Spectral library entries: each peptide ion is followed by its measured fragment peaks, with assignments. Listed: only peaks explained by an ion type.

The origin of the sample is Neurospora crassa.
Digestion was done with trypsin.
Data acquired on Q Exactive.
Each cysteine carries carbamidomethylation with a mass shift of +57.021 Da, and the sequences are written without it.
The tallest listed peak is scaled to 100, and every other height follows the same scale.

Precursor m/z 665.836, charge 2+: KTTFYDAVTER
- 101.108 18 [a1]
- 120.081 60 [Imm-F]
- 136.076 28 [Imm-Y]
- 158.093 15 [y1-NH3]
- 175.119 94 [y1]
- 212.140 17 [b2-H2O]
- 221.128 24 [int(TF-CO)]
- 249.123 14 [int(TF)]
- 575.316 100 [y5]
- 690.342 41 [y6]
- 853.404 60 [y7]
- 1000.468 50 [y8]
- 1101.522 83 [y9]
- 1202.564 50 [y10]
Posterior probability: 99%

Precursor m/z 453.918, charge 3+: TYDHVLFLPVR
- 110.072 37 [Imm-H]
- 120.081 99 [Imm-F]
- 136.076 19 [Imm-Y]
- 158.092 9 [y1-NH3]
- 169.134 16 [int(PV-CO)]
- 175.119 58 [y1]
- 186.124 19 [y3++]
- 197.128 12 [int(PV)]
- 225.098 9 [int(DH-CO)]
- 237.122 23 [a2]
- 253.093 33 [int(DH)]
- 257.161 8 [y2-NH3]
- 274.188 16 [y2]
- 352.163 14 [int(DHV)]
- 353.229 6 [y3-H2O]
- 354.213 18 [y3-NH3]
- 371.240 100 [y3]
- 416.157 9 [int(YDH)]
- 484.326 17 [y4]
- 489.207 12 [a4]
- 517.204 22 [b4]
- 588.280 10 [a5]
- 616.273 26 [b5]
- 631.393 27 [y5]
- 729.356 14 [b6]
- 744.477 30 [y6]
- 843.544 12 [y7]
Posterior probability: 99%